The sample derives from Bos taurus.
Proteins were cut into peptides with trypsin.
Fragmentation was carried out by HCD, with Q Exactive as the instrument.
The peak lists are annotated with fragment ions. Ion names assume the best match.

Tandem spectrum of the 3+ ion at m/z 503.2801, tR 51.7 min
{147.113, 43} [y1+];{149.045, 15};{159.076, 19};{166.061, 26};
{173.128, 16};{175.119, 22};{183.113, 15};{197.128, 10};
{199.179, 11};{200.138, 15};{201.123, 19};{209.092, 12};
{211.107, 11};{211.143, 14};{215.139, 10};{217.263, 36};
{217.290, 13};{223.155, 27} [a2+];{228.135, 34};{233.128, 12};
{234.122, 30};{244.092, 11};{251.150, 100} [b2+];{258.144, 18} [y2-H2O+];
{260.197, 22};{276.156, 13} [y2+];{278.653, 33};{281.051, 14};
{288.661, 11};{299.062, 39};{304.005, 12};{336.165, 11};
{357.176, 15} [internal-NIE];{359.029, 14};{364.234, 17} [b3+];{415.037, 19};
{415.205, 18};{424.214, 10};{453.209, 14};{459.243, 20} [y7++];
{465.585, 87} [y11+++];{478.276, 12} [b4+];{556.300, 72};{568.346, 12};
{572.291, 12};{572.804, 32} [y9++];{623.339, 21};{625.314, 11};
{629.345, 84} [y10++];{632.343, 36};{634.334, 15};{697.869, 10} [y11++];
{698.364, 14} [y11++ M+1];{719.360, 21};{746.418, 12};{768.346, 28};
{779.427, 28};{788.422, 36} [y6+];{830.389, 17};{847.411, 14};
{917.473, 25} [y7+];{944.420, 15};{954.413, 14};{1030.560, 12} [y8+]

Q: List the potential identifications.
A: LHINIENLREEK (high)